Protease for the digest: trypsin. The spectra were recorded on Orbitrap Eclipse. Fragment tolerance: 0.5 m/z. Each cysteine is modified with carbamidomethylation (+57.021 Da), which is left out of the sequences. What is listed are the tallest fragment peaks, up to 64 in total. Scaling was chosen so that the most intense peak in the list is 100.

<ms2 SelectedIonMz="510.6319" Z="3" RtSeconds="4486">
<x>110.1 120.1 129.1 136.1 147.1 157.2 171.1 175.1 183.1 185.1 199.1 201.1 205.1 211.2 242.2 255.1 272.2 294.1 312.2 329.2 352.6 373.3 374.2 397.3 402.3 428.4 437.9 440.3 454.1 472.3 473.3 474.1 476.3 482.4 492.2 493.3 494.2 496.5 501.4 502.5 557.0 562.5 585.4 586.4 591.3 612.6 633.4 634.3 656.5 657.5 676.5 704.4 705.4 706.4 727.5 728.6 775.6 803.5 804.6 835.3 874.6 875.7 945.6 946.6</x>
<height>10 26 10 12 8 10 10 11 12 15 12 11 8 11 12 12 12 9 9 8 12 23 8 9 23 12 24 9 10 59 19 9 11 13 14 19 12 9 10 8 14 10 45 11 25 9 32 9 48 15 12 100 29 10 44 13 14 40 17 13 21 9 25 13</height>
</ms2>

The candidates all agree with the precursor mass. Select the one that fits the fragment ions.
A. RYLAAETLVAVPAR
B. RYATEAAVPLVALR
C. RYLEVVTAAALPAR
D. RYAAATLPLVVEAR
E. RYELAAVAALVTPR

(E)
Tally of matched b and y ions: 4 for A, 3 for B, 3 for C, 4 for D and 17 for E.

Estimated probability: 99%
Peak labels: 136.1 = imm. Y; 157.2 = y_1-H2O; 175.1 = y_1; 272.2 = y_2; 373.3 = y_3; 374.2 = y_3+i; 402.3 = b_7²⁺; 437.9 = b_8²⁺; 472.3 = y_4; 473.3 = y_4+i; 562.5 = b_4; 585.4 = y_5; 586.4 = y_5+i; 633.4 = b_5; 634.3 = b_5+i; 656.5 = y_6; 657.5 = y_6+i; 704.4 = b_6; 705.4 = b_6+i; 727.5 = y_7; 728.6 = y_7+i; 803.5 = b_7; 804.6 = b_7+i; 874.6 = b_8; 875.7 = b_8+i; 945.6 = b_9; 946.6 = b_9+i